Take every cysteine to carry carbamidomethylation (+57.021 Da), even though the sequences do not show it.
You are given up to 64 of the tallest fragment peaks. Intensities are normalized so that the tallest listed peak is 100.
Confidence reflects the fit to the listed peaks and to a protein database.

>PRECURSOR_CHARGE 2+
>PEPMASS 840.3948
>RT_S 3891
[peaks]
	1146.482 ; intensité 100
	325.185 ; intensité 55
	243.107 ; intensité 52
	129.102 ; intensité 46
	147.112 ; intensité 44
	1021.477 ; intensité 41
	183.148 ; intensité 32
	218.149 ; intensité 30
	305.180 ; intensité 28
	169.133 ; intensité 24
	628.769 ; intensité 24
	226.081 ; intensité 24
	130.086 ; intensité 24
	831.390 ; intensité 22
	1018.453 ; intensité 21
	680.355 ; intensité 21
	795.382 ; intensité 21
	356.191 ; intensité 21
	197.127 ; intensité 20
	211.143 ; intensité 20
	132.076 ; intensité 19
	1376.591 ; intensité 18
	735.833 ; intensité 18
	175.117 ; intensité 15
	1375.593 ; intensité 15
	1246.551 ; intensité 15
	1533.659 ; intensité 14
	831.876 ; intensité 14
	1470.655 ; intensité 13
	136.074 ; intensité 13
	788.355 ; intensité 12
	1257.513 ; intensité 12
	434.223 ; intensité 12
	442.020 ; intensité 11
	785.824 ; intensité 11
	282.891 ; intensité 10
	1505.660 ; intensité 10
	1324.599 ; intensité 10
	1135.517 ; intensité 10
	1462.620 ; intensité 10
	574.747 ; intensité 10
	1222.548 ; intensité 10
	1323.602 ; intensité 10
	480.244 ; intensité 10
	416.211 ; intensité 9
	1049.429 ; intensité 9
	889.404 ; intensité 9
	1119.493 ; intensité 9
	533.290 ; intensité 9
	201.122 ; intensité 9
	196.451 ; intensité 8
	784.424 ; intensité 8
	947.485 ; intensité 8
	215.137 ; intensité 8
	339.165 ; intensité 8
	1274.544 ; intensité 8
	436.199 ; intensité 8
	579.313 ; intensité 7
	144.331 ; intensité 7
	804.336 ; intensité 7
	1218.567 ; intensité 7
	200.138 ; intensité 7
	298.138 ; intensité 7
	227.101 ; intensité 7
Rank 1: RMEEELTEEVESAK
Assignment confidence: 99%
Monoisotopic mass: 1678.7720 Da
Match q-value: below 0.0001
Protein: Structural maintenance of chromosomes protein (SMC1A, A0A671XB76)
Species: Sparus aurata
Stretches of unproven order: R1-L6
Explained peaks: y1-H2O = 129.102, y1-NH3 = 130.086, y1 = 147.112, y2-H2O = 200.138, y2-NH3 = 201.122, y2 = 218.149, y3 = 305.180, y4-H2O = 416.211, y4 = 434.223, b7-H2O²⁺ = 436.199, y5 = 533.290, b6 = 788.355, precursor-H2O²⁺ = 831.390, precursor-NH3²⁺ = 831.876, b7 = 889.404, b8 = 1018.453, a10 = 1218.567, b10 = 1246.551, b11 = 1375.593, b11 M+1 = 1376.591, b12 = 1462.620, y13-H2O = 1505.660, b13 = 1533.659

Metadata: Organism: Sparus aurata. Conditions of this sample: material: skin mucus; treatment: hypoxia. Cleaved with trypsin. Data acquired on Q Exactive.